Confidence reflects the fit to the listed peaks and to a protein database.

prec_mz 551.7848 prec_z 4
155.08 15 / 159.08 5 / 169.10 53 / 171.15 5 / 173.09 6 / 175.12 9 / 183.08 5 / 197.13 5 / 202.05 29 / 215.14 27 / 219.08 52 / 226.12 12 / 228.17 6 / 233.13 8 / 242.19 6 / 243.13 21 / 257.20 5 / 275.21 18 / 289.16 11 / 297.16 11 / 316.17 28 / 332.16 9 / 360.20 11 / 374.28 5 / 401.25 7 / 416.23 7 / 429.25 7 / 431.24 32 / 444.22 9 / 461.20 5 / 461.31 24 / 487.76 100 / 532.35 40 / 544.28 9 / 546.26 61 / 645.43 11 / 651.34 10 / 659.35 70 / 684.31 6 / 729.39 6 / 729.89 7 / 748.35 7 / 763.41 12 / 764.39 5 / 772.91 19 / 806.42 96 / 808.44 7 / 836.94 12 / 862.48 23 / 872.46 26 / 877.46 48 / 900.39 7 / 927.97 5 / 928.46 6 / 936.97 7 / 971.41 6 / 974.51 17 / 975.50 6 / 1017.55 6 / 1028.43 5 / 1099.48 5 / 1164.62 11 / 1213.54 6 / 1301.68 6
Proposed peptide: AM(+15.99)IEAGASGVHFEDQLASVKK
Confidence in the match: 99%
Also possible: none in contention
Modified residues: oxidation on M2; Calculated mass: 2203.0943 Da; Explained intensity: 28%; Neutral mass: 2203.110 Da; Residues the ladder does not order: A1-M2, G9-V10, E13-Q15
Ion assignments: 219.08 (b2), 532.35 (y5), 872.46 (y17²⁺), 461.31 (y4), 772.91 (y14²⁺), 275.21 (y2), 155.08 (b2-CH4SO), 836.94 (y16²⁺), 645.43 (y6), 1164.62 (y10), 651.34 (y11²⁺), 332.16 (b3), 729.89 (y13²⁺+i), 808.44 (y15²⁺), 936.97 (y18²⁺), 729.39 (y13²⁺), 1017.55 (y9), 1301.68 (y11), 928.46 (y18-NH3²⁺), 374.28 (y3), 461.20 (b4), 257.20 (y2-H2O), 927.97 (y18-H2O²⁺), 764.39 (y14-NH3²⁺)

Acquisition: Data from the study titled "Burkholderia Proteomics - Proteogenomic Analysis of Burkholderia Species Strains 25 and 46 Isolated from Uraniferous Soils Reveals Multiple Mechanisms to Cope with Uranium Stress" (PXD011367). Sample: Burkholderia sp. H5.7(2011). Sample conditions: strain: SRS-46; genome: SAMN08567954; material: cells; treatment: untreated (no uranium); dose: 0 µM uranium; time: 1 day; medium: 4 M medium with 0.04% yeast extract. Digested with trypsin. MS instrument: Q Exactive.